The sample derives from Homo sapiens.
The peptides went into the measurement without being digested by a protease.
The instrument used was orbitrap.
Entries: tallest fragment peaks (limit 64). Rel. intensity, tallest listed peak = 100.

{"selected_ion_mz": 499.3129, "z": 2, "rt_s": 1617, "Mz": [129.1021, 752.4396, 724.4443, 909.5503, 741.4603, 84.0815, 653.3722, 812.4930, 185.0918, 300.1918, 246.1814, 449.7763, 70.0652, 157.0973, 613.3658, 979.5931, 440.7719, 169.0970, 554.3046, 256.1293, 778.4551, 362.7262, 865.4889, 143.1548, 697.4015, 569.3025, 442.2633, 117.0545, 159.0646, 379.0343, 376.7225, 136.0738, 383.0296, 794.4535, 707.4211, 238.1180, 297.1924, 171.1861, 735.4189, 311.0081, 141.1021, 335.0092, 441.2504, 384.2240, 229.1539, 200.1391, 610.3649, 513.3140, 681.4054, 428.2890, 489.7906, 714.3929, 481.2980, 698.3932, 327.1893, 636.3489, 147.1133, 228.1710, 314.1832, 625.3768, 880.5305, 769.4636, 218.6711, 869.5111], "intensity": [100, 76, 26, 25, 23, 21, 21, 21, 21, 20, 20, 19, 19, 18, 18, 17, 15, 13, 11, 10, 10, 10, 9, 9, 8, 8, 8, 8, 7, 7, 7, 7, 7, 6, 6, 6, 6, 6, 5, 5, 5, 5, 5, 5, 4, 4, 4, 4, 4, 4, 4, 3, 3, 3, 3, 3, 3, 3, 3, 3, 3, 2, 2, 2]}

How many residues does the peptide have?
The peptide has 9 residues.

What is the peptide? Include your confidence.
KPRGDVVKV
Posterior probability: 99%

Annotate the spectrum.
246.18 (y2); 869.51 (y8); 554.30 (b5); 653.37 (b6); 327.19 (b6++); 752.44 (b7); 376.72 (b7++); 880.53 (b8); 440.77 (b8++); 228.17 (y2-H2O); 229.15 (y2-NH3); 636.35 (b6-NH3); 735.42 (b7-NH3); 625.38 (a6); 724.44 (a7); 442.26 (internal-DVVK); 70.07 (imm(P)); 84.08 (imm(K-NH3))
Likely interfering peptide: SPAKGQKPAL (2+, m/z 498.80): 185.09 (b2); 256.13 (b3); 300.19 (y3); 384.22 (b4); 428.29 (y4); 569.30 (b6); 613.37 (y6); 697.40 (b7); 741.46 (y7); 794.45 (b8); 812.49 (y8); 865.49 (b9); 909.55 (y9)